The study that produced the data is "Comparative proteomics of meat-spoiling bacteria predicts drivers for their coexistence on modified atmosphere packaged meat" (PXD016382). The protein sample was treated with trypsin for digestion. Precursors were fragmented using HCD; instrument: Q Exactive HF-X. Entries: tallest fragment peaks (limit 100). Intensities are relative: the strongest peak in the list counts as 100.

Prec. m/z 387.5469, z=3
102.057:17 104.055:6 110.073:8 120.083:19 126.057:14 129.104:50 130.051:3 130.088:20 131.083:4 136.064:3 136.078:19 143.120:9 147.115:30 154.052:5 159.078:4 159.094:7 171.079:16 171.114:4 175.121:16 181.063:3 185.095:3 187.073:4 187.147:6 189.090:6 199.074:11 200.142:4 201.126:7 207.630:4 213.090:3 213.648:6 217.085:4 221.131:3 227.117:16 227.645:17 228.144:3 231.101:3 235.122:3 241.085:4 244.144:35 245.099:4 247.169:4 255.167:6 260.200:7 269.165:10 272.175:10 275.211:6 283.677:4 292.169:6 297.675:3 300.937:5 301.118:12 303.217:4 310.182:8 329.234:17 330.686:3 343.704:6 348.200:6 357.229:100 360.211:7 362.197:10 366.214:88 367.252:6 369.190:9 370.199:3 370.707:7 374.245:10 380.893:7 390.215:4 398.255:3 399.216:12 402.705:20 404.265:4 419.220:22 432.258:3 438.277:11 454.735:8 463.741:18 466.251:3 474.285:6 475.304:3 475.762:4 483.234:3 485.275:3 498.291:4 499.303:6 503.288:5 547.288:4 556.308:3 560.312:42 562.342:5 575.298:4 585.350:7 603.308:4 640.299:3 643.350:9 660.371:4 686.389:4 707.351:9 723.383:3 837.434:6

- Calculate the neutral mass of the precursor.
  1159.619 Da, obtained as 3 × (m/z − 1.00728).

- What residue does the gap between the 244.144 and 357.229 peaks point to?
  Between the peaks lies a gap of 113.085, matching leucine or isoleucine (L/I), for which the residue mass is 113.084.

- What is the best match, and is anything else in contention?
  SRIPM(ox)GENLK
How sure: 0.99
Alternatives: none in contention

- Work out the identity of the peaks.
  147.115 [y1], 260.200 [y2], 374.245 [y3], 503.288 [y4], 560.312 [y5], 707.351 [y6], 402.705 [y7^2], 244.144 [b2], 357.229 [b3], 227.645 [b4^2], 129.104 [y1-H2O], 130.088 [y1-NH3], 485.275 [y4-H2O], 643.350 [y6-CH4SO], 370.707 [y7-CH4SO^2], 227.117 [b2-NH3], 723.383 [b7-CH4SO], 837.434 [b8-CH4SO], 329.234 [a3], 366.214 [precursor-CH4SO^3], 301.118 [GEN internal], 367.252 [RIP internal], 102.057 [E immonium], 104.055 [M immonium]

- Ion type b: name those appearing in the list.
  b2, b3 and b4.

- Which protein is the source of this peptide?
  2,3-bisphosphoglycerate-dependent phosphoglycerate mutase (gpmA, A0A2R8A334, Carnobacterium divergens), residues 143 to 152.